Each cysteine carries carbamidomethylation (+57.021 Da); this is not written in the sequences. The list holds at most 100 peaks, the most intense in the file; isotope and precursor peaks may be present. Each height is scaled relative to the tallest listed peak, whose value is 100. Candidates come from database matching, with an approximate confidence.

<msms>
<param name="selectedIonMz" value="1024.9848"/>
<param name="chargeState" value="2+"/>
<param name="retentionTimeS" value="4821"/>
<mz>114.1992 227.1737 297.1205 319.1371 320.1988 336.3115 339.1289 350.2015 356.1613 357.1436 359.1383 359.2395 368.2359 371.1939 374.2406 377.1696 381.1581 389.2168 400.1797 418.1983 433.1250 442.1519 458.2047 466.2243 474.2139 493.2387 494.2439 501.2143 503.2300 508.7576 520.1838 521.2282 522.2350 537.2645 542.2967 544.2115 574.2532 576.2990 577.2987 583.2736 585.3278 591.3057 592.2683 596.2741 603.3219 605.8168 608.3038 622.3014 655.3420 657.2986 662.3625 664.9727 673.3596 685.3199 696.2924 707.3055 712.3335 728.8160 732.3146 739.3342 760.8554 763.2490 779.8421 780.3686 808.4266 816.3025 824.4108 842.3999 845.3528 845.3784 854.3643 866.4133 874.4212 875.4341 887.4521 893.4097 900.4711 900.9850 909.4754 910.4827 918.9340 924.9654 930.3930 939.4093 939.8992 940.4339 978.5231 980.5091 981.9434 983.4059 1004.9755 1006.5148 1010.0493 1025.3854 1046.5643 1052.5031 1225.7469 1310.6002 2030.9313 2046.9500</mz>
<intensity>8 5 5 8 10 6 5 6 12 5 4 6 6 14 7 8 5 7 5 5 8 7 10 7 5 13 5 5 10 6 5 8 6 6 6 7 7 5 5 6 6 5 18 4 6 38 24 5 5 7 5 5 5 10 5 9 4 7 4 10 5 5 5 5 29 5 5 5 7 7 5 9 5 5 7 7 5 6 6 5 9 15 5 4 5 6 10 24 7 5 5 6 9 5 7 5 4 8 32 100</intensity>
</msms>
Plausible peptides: {"SQSAFAFDNTATSIAASTMK": 0.99}
PTMs: none | Theoretical neutral mass: 2047.9521 Da | Error: +1.5 ppm | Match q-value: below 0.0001 | Organism: Schizosaccharomyces pombe | Precursor neutral mass: 2047.955 Da
Peak assignments: 466.22 -> y4 | 537.26 -> y5 | 608.30 -> y6 | 808.43 -> y8 | 909.48 -> y9 | 980.51 -> y10 | 1310.60 -> y13 | 521.23 -> b5 | 592.27 -> b6 | 739.33 -> b7 | 854.36 -> b8 | 356.16 -> b4-H2O | 357.14 -> b4-NH3 | 503.23 -> b5-H2O | 574.25 -> b6-H2O | 493.24 -> a5 | 494.24 -> a5+i | 522.24 -> b5+i | 910.48 -> y9+i

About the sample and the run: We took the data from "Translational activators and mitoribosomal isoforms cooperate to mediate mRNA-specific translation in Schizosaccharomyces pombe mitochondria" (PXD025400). Organism of origin: Schizosaccharomyces pombe 927. Sample conditions: material: mitochondria; extract: anti-cMyc immunoprecipitate. The digesting enzyme was trypsin. The spectra were recorded on timsTOF Pro.